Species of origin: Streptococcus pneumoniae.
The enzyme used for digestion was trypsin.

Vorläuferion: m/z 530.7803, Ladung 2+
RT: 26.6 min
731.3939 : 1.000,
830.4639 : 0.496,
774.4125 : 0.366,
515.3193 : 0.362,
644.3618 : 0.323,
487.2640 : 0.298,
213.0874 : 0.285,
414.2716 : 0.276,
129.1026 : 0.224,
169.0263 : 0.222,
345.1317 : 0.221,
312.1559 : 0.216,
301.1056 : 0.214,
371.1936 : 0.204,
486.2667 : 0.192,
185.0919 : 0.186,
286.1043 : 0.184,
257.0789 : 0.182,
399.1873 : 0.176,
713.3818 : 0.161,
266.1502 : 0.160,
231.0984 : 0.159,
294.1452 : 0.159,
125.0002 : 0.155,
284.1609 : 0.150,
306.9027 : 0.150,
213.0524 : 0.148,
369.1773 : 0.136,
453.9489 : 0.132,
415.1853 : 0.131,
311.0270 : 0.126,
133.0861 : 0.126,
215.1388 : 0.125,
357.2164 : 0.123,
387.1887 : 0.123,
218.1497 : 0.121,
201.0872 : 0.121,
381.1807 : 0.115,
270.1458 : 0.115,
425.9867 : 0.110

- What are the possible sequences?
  {"ETVSETPVAK": "firm, 99%"}

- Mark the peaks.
  m/z 129.1026: y1-H2O
m/z 213.0874: b2-H2O
m/z 218.1497: y2
m/z 231.0984: b2
m/z 312.1559: b3-H2O
m/z 399.1873: b4-H2O
m/z 414.2716: y4
m/z 415.1853: int(SETP)
m/z 515.3193: y5
m/z 644.3618: y6
m/z 713.3818: y7-H2O
m/z 731.3939: y7
m/z 830.4639: y8

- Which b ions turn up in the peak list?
  b2.

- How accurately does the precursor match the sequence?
  By calculation the m/z is 530.7797, which means an error of +1.2 ppm.